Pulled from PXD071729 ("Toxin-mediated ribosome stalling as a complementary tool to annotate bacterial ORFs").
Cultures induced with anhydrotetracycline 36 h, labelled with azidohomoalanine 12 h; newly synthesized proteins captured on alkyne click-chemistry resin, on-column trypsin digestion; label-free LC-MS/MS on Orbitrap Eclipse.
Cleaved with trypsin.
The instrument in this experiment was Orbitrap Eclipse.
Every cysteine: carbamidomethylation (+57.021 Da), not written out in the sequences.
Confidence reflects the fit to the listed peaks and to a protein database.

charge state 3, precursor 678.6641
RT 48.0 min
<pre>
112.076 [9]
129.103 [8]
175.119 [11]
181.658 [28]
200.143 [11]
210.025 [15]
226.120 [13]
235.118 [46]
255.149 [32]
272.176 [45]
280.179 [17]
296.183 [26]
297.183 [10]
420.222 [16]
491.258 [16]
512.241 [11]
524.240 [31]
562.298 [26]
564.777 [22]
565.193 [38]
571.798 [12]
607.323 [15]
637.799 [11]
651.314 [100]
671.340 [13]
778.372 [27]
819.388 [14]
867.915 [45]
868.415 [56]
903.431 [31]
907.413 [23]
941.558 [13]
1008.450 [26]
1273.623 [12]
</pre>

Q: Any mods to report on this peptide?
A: No, nothing to report.

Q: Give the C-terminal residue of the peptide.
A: Arginine [R].

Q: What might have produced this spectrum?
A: WLPHVQHQTETDAAGSTR
Match probability: 99%

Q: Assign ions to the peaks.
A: 175.119 (y1 +R), 420.222 (y4 +GST), 491.258 (y5 +A), 562.298 (y6 +A), 778.372 (y8 +TD), 907.413 (y9 +E), 819.388 (y15++), 867.915 (y16++ +P), 272.176 (a2), 868.415 (y16++ iso1)

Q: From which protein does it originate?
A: ESX-1 secretion system protein EccCa1 (eccCa1, P9WNB3), residues 273 to 290.

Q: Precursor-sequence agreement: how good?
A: m/z (calc) = 678.6644; error = -0.5 ppm.

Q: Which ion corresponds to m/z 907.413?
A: m/z 907.413 is y9: the last 9 residues (ETDAAGSTR), charge 1+.